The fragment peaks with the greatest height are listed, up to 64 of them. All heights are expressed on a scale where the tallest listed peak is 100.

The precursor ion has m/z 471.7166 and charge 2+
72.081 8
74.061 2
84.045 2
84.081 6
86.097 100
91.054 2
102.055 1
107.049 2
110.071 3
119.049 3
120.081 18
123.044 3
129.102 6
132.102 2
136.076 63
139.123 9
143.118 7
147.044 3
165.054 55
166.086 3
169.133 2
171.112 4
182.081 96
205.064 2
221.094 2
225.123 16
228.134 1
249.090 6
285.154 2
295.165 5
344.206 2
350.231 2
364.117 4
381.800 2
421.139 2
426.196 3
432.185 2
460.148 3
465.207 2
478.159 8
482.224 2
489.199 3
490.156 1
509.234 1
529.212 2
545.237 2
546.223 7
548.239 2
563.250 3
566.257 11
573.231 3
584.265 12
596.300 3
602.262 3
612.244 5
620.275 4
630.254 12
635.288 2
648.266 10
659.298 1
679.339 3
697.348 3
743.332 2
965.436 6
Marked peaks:
- immonium T, 74.06
- immonium L/I, 86.10
- immonium Y, 136.08
- GL-CO internal, 143.12
- GL internal, 171.11
- y1, 182.08
- a2, 221.09
- GGL internal, 228.13
- b2, 249.09
- GGLG internal, 285.15
- y2, 295.17
- b3, 364.12
- b4, 421.14
- b5-H2O, 460.15
- b5, 478.16
- b6-H2O, 573.23
- b7-CH4SO, 584.27
- a7, 620.28
- b7-H2O, 630.25
- b7, 648.27
- b8-CH4SO, 697.35
- b8-H2O, 743.33
Putative peptide: M[+15.9949]TDGGLGLY
Chance of being right: 0.99
Modified residues: oxidation on M1; Chemical formula: C40H63N9O15S; Calculated monoisotopic mass: 941.4164 Da; Explained intensity: 62%; Backbone bonds with an ion: 6 of 8; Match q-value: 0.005; Protein match: Neuron navigator 2 (NAV2, Q8IVL1); Species: Homo sapiens; Observed mass: 941.419 Da; Order not fixed by the main ion series: M1-T2, L6-G7

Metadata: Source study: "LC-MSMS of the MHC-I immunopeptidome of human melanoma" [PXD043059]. The analysed material came from Homo sapiens. Enzyme field: none; sample not digested. The data come from orbitrap.